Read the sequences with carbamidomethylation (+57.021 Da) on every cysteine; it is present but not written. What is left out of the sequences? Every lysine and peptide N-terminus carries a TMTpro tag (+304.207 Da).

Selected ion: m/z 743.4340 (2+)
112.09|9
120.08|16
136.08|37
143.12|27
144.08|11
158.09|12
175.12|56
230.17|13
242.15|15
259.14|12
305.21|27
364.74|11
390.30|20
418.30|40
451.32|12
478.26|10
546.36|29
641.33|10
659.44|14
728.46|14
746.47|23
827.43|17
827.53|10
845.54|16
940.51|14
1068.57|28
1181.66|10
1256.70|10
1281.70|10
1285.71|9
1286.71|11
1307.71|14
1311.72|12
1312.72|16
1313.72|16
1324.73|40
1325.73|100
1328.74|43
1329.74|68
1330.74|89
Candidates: {"LQLSVYTTTR": "99%"}
Mods: only the fixed ones
Mass error: +0.7 ppm
Intensity explained: 42%
Backbone bonds with an ion: 7 of 9
Source protein: Lipid scramblase CLPTM1L (CLPTM1L, Q96KA5)
Location: 53-62
Taxon: Homo sapiens
Precursor neutral mass: 1484.853 Da
Order taken from the database: none
Fragment ions:
175.12 y(1)
418.30 b(1)
136.08 imm Y
546.36 b(2)
1068.57 y(9)
305.21 tag ion
746.47 b(4)
390.30 a(1)
827.43 y(7)
845.54 b(5)
728.46 b(4)-H2O
659.44 b(3)
940.51 y(8)
158.09 y(1)-NH3
259.14 y(2)-NH3
478.26 y(4)
827.53 b(5)-H2O
641.33 y(5)
112.09 imm R-NH3

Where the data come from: The sample analysed here came from Homo sapiens. Recorded for this sample: strain: HEK293; material: cells; fraction: 18. Proteolytic enzyme: trypsin. Run on Q Exactive, fragmented with HCD.